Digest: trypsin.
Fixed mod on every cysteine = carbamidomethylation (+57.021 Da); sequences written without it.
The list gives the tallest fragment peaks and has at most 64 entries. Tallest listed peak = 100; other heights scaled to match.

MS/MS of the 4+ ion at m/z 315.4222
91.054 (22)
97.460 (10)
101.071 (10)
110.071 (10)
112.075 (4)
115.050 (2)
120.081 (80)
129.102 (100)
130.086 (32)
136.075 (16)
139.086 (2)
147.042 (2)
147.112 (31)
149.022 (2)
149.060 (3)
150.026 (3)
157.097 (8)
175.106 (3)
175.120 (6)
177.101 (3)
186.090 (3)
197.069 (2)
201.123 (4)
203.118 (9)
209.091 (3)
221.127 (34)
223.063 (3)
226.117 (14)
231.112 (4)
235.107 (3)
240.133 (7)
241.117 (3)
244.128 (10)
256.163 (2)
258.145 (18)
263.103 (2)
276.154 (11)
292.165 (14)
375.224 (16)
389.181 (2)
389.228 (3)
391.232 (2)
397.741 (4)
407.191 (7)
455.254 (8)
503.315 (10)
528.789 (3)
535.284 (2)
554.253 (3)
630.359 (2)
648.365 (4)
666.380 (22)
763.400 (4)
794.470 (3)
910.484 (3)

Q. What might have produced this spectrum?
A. TTFDKYKVEK (0.99)

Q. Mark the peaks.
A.
y1-H2O 129.102
Imm-F 120.081
y1-NH3 130.086
y1 147.112
y5 666.380
y2-H2O 258.145
Imm-Y 136.075
y3 375.224
KY internal 292.165
y2 276.154
y4 503.315
DK internal 244.128
y7++ 455.254
DKY internal 407.191
y6++ 397.741
y5-H2O 648.365
y6 794.470
FD-CO internal 235.107
y8++ 528.789
a2 175.106
y6-NH3++ 389.228
DKYK internal 535.284
FD internal 263.103
YKV internal 391.232

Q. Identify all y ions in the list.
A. y1, y2, y3, y4, y5, y6, y7 and y8.

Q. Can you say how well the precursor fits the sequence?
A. The error is -0.6 ppm, given a calculated m/z of 315.4224.

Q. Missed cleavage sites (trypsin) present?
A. Missed cleavage count: 2; located after K5 and K7.

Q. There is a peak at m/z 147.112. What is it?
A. The ion y1 accounts for m/z 147.112: the last residue (K), charge 1+.